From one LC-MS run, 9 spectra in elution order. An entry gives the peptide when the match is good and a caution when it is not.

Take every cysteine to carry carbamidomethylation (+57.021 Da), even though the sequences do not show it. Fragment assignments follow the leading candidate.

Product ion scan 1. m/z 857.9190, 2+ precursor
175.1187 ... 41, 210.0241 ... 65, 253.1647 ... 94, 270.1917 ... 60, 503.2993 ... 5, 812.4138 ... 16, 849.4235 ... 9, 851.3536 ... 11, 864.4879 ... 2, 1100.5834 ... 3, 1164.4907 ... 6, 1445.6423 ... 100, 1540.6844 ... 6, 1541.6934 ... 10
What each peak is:
y1+ +R	175.1187
y7+	851.3536
y10+ +SPE	1164.4907
y13+ +PIA	1445.6423
b2+ +IR	270.1917
b8+	864.4879
b2-NH3+	253.1647
p-NH3++	849.4235
Suggested sequence: IRPIASPEGACCVER
Probability: 90%
Formula: C70H119N23O23S2
Theoretical neutral mass: 1713.8291 Da
Precursor mass error: -3.3 ppm
Explained intensity: 76%

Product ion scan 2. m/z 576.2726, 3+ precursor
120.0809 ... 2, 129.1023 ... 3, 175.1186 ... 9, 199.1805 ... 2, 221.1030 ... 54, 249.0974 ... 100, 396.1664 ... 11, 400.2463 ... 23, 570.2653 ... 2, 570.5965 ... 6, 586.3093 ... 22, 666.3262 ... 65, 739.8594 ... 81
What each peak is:
y1+ +R	175.1186
y6++	400.2463
y9++ +NEE	586.3093
y10++ +C	666.3262
y11++ +F	739.8594
b2+ +[-17.0265]-QH	249.0974
b3+ +F	396.1664
a2+	221.1030
p-H2O+++	570.2653
p-NH3+++	570.5965
F immonium	120.0809
Suggested sequence: [-17.0265]-QHFCNEELRLNQR
Probability: 90%
Formula: C72H111N25O23S
Theoretical neutral mass: 1725.8005 Da
Precursor mass error: -2.6 ppm
Explained intensity: 99%

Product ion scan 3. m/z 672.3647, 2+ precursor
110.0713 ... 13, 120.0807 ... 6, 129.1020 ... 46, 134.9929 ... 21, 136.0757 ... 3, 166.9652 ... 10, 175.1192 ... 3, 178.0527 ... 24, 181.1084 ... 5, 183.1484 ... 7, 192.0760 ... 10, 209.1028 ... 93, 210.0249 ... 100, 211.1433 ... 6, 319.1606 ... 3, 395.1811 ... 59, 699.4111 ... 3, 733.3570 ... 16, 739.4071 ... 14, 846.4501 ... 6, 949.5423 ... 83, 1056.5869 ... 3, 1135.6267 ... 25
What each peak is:
y1+ +R	175.1192
y6+	739.4071
y8+ +PL	949.5423
y9+ +W	1135.6267
b2+ +AH	209.1028
b3+ +W	395.1811
a2+	181.1084
internal-PL-CO	183.1484
internal-PL	211.1433
H immonium	110.0713
Suggested sequence: AHWPLPEQLPR
Probability: 90%
Formula: C63H94N18O15
Theoretical neutral mass: 1342.7146 Da
Precursor mass error: +0.2 ppm
Explained intensity: 55%

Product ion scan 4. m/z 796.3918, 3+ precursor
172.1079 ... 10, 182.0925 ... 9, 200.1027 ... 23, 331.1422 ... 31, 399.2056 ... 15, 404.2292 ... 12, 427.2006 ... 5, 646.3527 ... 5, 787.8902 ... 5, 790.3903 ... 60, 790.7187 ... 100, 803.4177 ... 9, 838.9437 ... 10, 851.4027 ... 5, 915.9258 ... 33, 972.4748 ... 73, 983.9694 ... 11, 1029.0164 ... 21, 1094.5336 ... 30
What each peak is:
y3+ +WAK	404.2292
y5+ +IE	646.3527
y13++	851.4027
y14++ +E	915.9258
y15++ +I	972.4748
y16++ +I	1029.0164
y17++ +M	1094.5336
b2+ +QA	200.1027
b3+ +M	331.1422
b2-H2O+	182.0925
b4-NH3+	427.2006
b16-NH3++	983.9694
a2+	172.1079
p-H2O+++	790.3903
p-NH3+++	790.7187
Suggested sequence: QAMIIEQHYQRPMDIEWAK
Probability: 90%
Formula: C106H163N29O30S2
Theoretical neutral mass: 2386.1562 Da
Precursor mass error: -1.1 ppm
Explained intensity: 92%

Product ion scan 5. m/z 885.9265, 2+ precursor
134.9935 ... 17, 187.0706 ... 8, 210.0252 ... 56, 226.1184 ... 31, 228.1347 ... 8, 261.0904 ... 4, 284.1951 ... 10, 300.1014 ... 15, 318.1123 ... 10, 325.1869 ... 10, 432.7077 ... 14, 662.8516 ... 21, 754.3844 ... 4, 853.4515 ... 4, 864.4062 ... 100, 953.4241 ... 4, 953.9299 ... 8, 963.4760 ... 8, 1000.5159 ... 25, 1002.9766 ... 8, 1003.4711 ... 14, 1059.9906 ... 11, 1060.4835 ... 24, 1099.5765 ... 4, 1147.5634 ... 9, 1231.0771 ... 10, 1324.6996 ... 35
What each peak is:
y6+	754.3844
y7+ +V	853.4515
y8+ +F	1000.5159
y9+ +V	1099.5765
y11+ +PQ	1324.6996
y11++	662.8516
b2+ +EG	187.0706
b3+ +M	318.1123
b3-H2O+	300.1014
internal-PQV	325.1869
Suggested sequence: EGMEPQVFVQQHTLQ
Probability: 99%
Formula: C77H119N21O25S
Theoretical neutral mass: 1769.8407 Da
Precursor mass error: -1.3 ppm
Explained intensity: 29%

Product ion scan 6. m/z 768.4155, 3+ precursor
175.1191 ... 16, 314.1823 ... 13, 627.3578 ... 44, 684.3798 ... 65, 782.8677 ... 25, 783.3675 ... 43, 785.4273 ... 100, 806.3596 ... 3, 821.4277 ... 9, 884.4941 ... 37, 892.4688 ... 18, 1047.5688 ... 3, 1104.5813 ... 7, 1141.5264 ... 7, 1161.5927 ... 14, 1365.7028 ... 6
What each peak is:
y1+ +R	175.1191
y7+	627.3578
y7++	314.1823
y8+ +G	684.3798
y9+ +T	785.4273
y10+ +V	884.4941
y11+ +Y	1047.5688
y12+ +G	1104.5813
y13+ +G	1161.5927
y15+ +GF	1365.7028
Suggested sequence: QLKPVCVLGFGGYVTGPGGVAAR
Probability: 65%
Could also be: QLKPVCVIGFGGYVTGPGGVAAR (prob. 25%)
I/L variants: identical fragment masses.

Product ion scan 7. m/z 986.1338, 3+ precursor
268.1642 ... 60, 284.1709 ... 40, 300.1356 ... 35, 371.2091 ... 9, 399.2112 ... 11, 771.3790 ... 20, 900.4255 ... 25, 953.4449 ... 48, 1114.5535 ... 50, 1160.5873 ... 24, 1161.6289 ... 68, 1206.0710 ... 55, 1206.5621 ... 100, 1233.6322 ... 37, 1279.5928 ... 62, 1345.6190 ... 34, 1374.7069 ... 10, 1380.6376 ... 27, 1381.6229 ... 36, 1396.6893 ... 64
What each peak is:
y2+ +HK	284.1709
y7+	771.3790
y8+ +E	900.4255
y10+ +TL	1114.5535
y12+ +FL	1374.7069
y22++	1206.0710
y23++ +F	1279.5928
y25++ +AM	1380.6376
b3+ +VPA	268.1642
b4+ +M	399.2112
a4+	371.2091
internal-PAM	300.1356
y22++ 13C	1206.5621
Suggested sequence: VPAMFGGPWDAHGQMFLTLEAMGVEHK
Probability: 90%
Formula: C134H198N34O36S3
Theoretical neutral mass: 2955.3870 Da
Precursor mass error: -2.5 ppm
Explained intensity: 62%

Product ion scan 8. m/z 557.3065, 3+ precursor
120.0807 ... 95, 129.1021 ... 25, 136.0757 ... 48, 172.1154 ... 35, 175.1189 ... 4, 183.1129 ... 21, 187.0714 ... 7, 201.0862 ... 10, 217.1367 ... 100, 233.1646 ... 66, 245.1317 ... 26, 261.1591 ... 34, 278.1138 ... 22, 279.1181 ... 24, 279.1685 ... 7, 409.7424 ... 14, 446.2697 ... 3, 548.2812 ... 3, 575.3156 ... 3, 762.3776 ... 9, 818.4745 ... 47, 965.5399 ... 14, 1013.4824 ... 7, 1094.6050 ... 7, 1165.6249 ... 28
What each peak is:
y7+	818.4745
y7++	409.7424
y8+ +F	965.5399
y10+ +AE	1165.6249
b2+ +ML	245.1317
y1-H2O+	129.1021
a2+	217.1367
internal-AE	201.0862
internal-LF-CO	233.1646
internal-LF	261.1591
F immonium	120.0807
Suggested sequence: MLFIAEFPELFGKK
Probability: 90%
Formula: C82H124N16O19S
Theoretical neutral mass: 1668.8949 Da
Precursor mass error: +1.6 ppm
Explained intensity: 69%

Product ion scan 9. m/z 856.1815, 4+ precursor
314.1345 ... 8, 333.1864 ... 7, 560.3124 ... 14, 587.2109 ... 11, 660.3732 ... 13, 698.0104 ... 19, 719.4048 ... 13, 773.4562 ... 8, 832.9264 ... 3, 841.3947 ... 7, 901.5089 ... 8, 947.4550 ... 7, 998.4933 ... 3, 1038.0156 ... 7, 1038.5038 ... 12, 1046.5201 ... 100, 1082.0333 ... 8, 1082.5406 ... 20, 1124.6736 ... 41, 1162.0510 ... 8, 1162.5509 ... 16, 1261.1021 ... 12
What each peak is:
y14++	832.9264
y16++ +ND	947.4550
y18++ +PT	1046.5201
y18+++	698.0104
y19++ +A	1082.0333
y20++ +C	1162.0510
y22++ +PT	1261.1021
b6+	660.3732
b7+ +I	773.4562
b8+ +Q	901.5089
y18-NH3++	1038.0156
y19++ 13C	1082.5406
y20++ 13C	1162.5509
Suggested sequence: GKDVFIIQPTCAPTNDNLMELVVMADAFRR
Probability: 90%
Formula: C149H241N41O45S3
Theoretical neutral mass: 3420.6992 Da
Precursor mass error: -0.7 ppm
Explained intensity: 66%

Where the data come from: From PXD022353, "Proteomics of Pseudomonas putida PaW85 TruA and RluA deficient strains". Species sampled: Pseudomonas putida KT2440. The sample: strain: PaW85 (KT2440 isogenic); material: whole cells; genotype: truA deletion; medium: M9 glucose + casamino acids; time: mid-log phase. Digest: trypsin. Spectra were acquired on LTQ Orbitrap XL.